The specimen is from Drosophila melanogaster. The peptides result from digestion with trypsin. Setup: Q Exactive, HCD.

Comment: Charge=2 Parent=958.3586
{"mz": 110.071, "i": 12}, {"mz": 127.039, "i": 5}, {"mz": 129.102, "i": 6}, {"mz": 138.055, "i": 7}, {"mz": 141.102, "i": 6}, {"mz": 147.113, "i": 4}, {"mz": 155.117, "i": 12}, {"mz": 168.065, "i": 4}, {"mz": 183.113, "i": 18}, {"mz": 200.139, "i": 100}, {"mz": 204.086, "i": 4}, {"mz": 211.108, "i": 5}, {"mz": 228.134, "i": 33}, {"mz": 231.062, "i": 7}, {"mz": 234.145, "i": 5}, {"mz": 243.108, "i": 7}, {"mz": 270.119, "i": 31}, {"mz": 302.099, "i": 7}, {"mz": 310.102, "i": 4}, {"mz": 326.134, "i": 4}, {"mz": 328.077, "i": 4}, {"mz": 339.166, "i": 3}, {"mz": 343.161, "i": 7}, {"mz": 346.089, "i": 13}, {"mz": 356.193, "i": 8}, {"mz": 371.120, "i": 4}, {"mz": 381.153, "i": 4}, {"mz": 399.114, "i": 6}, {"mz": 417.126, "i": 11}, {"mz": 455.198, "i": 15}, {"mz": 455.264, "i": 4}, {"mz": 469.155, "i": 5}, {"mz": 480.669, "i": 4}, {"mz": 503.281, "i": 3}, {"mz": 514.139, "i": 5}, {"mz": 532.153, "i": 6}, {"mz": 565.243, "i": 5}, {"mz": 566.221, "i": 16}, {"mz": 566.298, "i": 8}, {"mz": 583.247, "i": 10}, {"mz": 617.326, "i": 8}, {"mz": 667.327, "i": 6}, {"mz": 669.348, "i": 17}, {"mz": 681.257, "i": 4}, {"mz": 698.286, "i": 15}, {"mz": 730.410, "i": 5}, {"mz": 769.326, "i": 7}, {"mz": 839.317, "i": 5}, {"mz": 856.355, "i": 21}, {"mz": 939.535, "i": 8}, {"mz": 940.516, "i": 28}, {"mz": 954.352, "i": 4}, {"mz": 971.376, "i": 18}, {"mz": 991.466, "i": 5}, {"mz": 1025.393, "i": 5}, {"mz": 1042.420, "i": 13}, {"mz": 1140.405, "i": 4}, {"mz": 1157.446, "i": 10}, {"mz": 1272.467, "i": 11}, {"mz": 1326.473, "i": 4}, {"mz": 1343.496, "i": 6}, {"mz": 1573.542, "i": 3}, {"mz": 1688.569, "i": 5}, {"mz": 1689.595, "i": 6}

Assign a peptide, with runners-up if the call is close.
NIDDDADDADSADQGQHN
ID confidence: 0.99

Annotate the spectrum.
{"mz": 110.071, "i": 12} H immonium, {"mz": 127.039, "i": 5} ?, {"mz": 129.102, "i": 6} ?, {"mz": 138.055, "i": 7} ?, {"mz": 141.102, "i": 6} ?, {"mz": 147.113, "i": 4} ?, {"mz": 155.117, "i": 12} ?, {"mz": 168.065, "i": 4} ?, {"mz": 183.113, "i": 18} ?, {"mz": 200.139, "i": 100} a2, {"mz": 204.086, "i": 4} ?, {"mz": 211.108, "i": 5} b2-NH3, {"mz": 228.134, "i": 33} b2, {"mz": 231.062, "i": 7} DD internal, {"mz": 234.145, "i": 5} ?, {"mz": 243.108, "i": 7} ?, {"mz": 270.119, "i": 31} y2, {"mz": 302.099, "i": 7} DDA internal, {"mz": 310.102, "i": 4} ?, {"mz": 326.134, "i": 4} b3-NH3, {"mz": 328.077, "i": 4} ?, {"mz": 339.166, "i": 3} ?, {"mz": 343.161, "i": 7} b3, {"mz": 346.089, "i": 13} DDD internal, {"mz": 356.193, "i": 8} ?, {"mz": 371.120, "i": 4} ?, {"mz": 381.153, "i": 4} y3-NH3, {"mz": 399.114, "i": 6} ?, {"mz": 417.126, "i": 11} DDDA internal, {"mz": 455.198, "i": 15} y4, {"mz": 455.264, "i": 4} ?, {"mz": 469.155, "i": 5} ?, {"mz": 480.669, "i": 4} ?, {"mz": 503.281, "i": 3} ?, {"mz": 514.139, "i": 5} ?, {"mz": 532.153, "i": 6} ?, {"mz": 565.243, "i": 5} ?, {"mz": 566.221, "i": 16} ?, {"mz": 566.298, "i": 8} ?, {"mz": 583.247, "i": 10} ?, {"mz": 617.326, "i": 8} ?, {"mz": 667.327, "i": 6} ?, {"mz": 669.348, "i": 17} ?, {"mz": 681.257, "i": 4} y6-NH3, {"mz": 698.286, "i": 15} y6, {"mz": 730.410, "i": 5} ?, {"mz": 769.326, "i": 7} y7, {"mz": 839.317, "i": 5} y8-NH3, {"mz": 856.355, "i": 21} y8, {"mz": 939.535, "i": 8} ?, {"mz": 940.516, "i": 28} ?, {"mz": 954.352, "i": 4} y9-NH3, {"mz": 971.376, "i": 18} y9, {"mz": 991.466, "i": 5} ?, {"mz": 1025.393, "i": 5} y10-NH3, {"mz": 1042.420, "i": 13} y10, {"mz": 1140.405, "i": 4} y11-NH3, {"mz": 1157.446, "i": 10} y11, {"mz": 1272.467, "i": 11} y12, {"mz": 1326.473, "i": 4} y13-NH3, {"mz": 1343.496, "i": 6} y13, {"mz": 1573.542, "i": 3} y15, {"mz": 1688.569, "i": 5} y16, {"mz": 1689.595, "i": 6} ?

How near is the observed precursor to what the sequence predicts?
Error -3.8 ppm vs. calculated m/z 958.3623.